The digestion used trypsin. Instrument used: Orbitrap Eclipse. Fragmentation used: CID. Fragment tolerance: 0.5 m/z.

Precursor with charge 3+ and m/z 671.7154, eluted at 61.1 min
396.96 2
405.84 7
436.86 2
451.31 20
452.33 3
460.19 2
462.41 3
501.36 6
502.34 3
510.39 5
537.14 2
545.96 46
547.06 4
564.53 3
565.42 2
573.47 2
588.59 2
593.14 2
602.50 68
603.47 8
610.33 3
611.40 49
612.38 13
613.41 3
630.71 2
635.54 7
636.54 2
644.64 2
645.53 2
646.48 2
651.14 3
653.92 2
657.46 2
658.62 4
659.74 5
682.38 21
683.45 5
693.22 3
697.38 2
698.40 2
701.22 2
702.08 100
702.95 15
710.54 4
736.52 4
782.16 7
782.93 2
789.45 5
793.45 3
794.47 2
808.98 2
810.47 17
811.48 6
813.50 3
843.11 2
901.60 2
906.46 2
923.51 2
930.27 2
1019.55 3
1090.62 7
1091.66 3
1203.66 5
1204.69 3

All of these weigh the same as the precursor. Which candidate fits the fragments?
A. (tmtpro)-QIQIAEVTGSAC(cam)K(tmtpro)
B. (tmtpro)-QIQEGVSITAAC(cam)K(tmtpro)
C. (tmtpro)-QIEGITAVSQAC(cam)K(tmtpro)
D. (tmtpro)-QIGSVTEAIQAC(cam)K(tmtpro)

D, namely (tmtpro)-QIGSVTEAIQAC(cam)K(tmtpro). The number of matched b and y ions is 5 for A, 4 for B, 7 for C and 13 for D.

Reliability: secure, 99%
Matched peaks:
b11(2+) 702.08
b9(2+) 602.50
y2 611.40
b8(2+) 545.96
y3 682.38
y1 451.31
y4 810.47
y2 iso1 612.38
b8 1090.62
y4(2+) 405.84
y4 iso1 811.48
b9 1203.66
b7(2+) 510.39
b5 789.45
y3 iso1 683.45
y1 iso1 452.33
b8 iso1 1091.66
b7 1019.55
b9 iso1 1204.69
y4-NH3 793.45
y5(2+) 462.41
y4-NH3 iso1 794.47